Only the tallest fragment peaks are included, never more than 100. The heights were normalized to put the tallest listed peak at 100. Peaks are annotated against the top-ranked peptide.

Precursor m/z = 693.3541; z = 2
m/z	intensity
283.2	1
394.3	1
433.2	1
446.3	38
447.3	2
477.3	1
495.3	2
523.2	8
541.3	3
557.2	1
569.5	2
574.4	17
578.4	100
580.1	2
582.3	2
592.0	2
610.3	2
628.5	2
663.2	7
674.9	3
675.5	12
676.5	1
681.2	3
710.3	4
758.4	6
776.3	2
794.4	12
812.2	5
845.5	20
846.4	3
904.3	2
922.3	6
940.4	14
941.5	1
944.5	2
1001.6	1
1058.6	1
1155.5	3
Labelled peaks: 446.3 y4+ | 574.4 y5+ | 758.4 y7+ | 845.5 y8+ | 1155.5 y12+ | 578.4 y12++ | 541.3 b6+ | 940.4 b10+ | 523.2 b6-H2O+ | 610.3 b7-H2O+ | 794.4 b9-H2O+ | 447.3 y4+ iso1 | 846.4 y8+ iso1 | 941.5 b10+ iso1
Candidate sequences:
- ETPGGVSALQPSSR	99%
Mods: none | Elemental formula: C57H96N18O22 | Calculated mass: 1384.6947 Da | Precursor error: -0.7 ppm | Cleavages seen: 5 of 13 | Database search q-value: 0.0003 | Observed mass: 1384.694 Da

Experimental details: The specimen is from Oryza sativa. The protease here was trypsin. Spectrometer: LTQ Orbitrap. Fragment tolerance: 0.5 m/z.